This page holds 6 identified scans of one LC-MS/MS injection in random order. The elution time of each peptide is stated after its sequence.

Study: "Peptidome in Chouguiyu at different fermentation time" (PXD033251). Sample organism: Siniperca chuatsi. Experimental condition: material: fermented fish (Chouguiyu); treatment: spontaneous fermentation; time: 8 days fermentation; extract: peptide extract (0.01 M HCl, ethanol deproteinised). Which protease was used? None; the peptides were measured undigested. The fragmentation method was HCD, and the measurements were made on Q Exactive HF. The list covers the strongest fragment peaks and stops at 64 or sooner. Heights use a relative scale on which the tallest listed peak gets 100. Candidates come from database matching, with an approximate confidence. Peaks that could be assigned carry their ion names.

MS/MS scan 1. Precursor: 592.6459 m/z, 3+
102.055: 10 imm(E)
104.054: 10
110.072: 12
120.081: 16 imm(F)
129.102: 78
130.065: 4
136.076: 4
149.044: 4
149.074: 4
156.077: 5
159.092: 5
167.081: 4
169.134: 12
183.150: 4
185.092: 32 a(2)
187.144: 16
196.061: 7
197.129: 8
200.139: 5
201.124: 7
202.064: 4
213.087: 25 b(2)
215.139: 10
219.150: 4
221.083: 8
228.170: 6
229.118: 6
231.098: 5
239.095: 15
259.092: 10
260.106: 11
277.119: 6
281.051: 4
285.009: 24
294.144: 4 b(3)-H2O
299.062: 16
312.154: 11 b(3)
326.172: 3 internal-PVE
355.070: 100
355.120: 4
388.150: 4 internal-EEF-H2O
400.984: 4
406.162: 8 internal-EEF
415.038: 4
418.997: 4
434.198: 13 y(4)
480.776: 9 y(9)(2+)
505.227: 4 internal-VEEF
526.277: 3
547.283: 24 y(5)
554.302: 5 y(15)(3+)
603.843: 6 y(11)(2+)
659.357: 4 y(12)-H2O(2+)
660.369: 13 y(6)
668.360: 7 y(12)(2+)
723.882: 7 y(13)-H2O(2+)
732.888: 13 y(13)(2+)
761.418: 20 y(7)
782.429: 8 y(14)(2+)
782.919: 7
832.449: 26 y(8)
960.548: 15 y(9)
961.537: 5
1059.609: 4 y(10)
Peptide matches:
* DPVEEFVKATIISRDG | very high, 99%
Eluted at 66.5 min

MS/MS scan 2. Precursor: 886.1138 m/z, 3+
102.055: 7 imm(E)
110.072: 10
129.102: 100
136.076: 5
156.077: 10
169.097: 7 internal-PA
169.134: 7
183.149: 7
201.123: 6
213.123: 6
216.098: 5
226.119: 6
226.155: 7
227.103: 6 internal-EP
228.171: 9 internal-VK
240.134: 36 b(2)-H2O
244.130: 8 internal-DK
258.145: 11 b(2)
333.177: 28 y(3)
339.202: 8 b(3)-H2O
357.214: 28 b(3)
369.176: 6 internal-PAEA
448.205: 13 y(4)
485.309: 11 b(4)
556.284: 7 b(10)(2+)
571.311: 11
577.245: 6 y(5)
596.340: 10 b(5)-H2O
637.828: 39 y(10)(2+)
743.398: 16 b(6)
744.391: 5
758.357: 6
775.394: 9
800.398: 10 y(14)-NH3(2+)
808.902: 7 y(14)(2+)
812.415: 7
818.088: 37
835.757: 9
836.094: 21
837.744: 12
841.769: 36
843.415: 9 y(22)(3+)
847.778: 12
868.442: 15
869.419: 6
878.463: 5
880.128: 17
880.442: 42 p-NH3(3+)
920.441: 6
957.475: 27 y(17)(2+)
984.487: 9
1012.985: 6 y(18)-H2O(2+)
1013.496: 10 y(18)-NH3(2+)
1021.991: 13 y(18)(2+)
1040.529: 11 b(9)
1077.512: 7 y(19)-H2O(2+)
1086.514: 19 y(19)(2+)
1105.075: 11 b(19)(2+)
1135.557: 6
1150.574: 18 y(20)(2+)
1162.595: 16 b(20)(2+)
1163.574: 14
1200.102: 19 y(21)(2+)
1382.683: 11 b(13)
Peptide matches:
* KEVKEEPAEAVGDWRKNIEDKAD | very high, 99%
Eluted at 35.3 min

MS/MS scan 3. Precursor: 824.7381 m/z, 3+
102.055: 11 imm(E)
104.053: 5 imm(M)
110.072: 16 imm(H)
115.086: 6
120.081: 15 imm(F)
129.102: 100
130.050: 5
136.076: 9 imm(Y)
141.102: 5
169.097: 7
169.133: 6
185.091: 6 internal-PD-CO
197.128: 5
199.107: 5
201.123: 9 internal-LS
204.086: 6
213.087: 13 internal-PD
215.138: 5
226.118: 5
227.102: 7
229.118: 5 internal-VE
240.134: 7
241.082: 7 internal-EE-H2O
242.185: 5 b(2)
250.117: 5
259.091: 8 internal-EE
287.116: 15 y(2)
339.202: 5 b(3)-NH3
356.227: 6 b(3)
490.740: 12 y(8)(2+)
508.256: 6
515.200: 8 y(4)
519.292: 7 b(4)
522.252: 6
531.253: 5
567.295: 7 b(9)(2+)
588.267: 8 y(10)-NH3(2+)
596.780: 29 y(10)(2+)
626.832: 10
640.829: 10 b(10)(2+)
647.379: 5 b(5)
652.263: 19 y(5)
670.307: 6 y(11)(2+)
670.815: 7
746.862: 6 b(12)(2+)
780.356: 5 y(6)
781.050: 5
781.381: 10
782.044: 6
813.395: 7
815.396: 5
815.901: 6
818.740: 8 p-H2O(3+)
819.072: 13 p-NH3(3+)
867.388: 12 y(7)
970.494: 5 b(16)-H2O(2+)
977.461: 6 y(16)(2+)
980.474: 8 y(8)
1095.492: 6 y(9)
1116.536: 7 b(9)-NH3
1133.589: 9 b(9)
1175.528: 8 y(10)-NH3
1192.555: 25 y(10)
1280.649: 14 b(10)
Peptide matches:
* KLNYKVEEEFPDLSKHNNHM | very high, 99%
Eluted at 35.7 min

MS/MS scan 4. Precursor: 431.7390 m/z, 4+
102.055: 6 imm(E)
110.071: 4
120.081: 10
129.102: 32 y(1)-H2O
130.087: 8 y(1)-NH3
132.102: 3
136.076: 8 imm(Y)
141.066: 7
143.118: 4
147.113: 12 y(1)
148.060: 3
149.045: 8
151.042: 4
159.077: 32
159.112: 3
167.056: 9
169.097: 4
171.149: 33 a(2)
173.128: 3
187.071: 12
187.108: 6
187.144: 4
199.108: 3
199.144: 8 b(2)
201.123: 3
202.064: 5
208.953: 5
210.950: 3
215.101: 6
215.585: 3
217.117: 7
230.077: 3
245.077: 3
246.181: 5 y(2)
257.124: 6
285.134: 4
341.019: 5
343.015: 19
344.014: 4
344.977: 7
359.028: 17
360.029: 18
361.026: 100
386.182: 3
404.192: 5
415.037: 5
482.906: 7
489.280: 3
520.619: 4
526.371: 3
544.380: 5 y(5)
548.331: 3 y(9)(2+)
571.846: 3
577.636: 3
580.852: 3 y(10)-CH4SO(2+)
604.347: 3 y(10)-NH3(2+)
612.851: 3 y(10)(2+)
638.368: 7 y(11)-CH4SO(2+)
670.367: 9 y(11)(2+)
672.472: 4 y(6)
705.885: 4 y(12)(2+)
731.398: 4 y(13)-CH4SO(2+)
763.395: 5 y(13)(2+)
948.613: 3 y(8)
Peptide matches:
* VVDADEM[+15.9949]YLKGKLVK | very high, 99%
Eluted at 32.8 min

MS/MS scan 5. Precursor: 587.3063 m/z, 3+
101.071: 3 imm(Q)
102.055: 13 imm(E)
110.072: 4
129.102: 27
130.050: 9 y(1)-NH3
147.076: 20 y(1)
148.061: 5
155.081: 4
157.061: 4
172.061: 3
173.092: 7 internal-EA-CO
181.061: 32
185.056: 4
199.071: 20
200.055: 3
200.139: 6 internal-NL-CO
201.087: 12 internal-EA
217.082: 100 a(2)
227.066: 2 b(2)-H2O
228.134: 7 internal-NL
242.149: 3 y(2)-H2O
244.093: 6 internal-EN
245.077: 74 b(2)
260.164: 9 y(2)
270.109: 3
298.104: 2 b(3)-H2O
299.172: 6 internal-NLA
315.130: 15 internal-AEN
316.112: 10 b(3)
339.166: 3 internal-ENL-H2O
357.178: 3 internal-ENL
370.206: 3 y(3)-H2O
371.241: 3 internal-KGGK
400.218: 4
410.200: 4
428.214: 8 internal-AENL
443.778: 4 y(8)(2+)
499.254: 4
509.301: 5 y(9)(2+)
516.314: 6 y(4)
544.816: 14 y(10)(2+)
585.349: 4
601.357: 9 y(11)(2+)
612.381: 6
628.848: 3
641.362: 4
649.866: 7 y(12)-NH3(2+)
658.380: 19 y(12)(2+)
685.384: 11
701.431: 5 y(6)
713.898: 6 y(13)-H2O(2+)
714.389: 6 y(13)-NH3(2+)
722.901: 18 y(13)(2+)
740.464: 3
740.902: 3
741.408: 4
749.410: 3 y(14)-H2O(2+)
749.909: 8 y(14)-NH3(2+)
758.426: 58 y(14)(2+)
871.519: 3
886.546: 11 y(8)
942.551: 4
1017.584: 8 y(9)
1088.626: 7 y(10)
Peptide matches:
* DEAENLAMKGGKKQLQ | very high, 99%
Eluted at 20.4 min

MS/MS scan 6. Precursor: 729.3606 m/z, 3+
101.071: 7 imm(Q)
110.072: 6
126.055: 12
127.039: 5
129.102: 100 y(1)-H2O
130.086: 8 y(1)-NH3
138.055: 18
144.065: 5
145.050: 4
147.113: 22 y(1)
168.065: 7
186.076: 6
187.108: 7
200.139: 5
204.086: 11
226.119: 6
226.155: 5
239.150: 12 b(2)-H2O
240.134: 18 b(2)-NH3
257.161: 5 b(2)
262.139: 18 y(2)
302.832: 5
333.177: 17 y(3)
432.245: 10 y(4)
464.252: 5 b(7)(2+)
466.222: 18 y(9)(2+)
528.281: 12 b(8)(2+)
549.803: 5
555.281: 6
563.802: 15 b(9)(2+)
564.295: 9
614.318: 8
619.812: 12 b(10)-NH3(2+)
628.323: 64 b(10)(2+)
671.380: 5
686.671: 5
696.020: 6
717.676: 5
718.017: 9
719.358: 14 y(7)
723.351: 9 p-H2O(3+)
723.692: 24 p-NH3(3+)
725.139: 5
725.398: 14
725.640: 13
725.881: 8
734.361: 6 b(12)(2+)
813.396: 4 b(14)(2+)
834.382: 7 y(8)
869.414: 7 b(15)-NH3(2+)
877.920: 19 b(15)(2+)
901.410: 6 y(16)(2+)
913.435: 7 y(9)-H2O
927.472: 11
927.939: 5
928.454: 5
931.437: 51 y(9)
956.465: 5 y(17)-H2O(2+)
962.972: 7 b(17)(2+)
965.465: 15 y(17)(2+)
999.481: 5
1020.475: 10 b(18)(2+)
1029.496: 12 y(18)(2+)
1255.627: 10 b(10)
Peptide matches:
* KQKQREEQAEPDGTEVADK | very high, 99%
Eluted at 8.9 min